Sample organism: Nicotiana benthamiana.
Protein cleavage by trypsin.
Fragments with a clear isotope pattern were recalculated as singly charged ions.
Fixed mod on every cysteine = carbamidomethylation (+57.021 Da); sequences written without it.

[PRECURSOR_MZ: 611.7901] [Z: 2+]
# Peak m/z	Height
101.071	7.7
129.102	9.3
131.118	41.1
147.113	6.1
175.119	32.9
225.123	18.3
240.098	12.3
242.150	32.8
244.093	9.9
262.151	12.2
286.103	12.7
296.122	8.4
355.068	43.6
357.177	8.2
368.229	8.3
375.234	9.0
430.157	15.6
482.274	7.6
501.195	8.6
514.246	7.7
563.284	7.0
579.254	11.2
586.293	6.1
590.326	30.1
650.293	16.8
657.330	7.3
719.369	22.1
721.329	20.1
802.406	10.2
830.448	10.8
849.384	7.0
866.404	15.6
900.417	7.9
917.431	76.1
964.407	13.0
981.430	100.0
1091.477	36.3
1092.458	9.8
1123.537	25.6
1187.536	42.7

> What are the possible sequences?
LQDM(+15.99)ESQLSR
Chance of being right: 99%
Runners-up: nothing close

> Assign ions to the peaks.
981.430 = y8, 917.431 = y8-CH4SO, 1091.477 = y9-H2O, 175.119 = y1, 242.150 = b2, 590.326 = y5, 719.369 = y6, 225.123 = b2-NH3, 866.404 = y7, 964.407 = y8-NH3, 262.151 = y2, 802.406 = y7-CH4SO, 244.093 = QD internal, 1092.458 = y9-NH3, 375.234 = y3, 357.177 = b3, 101.071 = Q immonium, 849.384 = y7-NH3